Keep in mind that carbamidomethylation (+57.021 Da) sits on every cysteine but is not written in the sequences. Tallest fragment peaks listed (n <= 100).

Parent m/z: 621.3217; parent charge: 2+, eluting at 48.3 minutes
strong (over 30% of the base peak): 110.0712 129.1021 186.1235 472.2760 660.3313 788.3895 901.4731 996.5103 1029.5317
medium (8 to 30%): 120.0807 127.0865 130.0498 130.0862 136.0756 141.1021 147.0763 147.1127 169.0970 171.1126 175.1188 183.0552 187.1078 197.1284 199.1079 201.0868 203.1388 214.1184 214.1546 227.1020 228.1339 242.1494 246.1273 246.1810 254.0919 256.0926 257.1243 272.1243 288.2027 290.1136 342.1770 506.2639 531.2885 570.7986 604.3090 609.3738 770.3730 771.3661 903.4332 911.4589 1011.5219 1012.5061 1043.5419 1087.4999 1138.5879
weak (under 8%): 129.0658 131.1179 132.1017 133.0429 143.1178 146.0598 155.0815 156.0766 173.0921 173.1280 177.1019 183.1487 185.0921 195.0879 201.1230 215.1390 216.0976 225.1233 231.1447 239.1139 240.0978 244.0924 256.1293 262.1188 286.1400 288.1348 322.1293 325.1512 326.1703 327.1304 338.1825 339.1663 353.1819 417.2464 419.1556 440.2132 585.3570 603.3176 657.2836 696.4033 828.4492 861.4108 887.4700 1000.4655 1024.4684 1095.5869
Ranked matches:
* TPSQNEIPEVK | 90%
Mods: none | Formula: C53H88N14O20 | Calculated monoisotopic mass: 1240.6299 Da | Precursor error: -0.9 ppm | Explained intensity: 15% | Bond coverage: 8 of 10 | Species: Bos taurus | Specificity: one end was not made by the enzyme | Residues whose order the peaks leave open: N5-E6, P8-E9
Peak labels:
129.10,y(1)-H2O
130.09,y(1)-NH3
147.11,y(1)
171.11,a(2)
199.11,b(2)
246.18,y(2)
286.14,b(3)
472.28,y(4)
570.80,y(10)^2
585.36,y(5)
657.28,b(6)
770.37,b(7)
828.45,y(7)
1043.54,y(9)

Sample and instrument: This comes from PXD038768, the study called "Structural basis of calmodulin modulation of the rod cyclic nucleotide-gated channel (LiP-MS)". Organism of origin: Bos taurus. The sample: material: rod outer segment membranes. The enzyme used for digestion was trypsin. MS/MS on Orbitrap Exploris 480, fragmentation by HCD.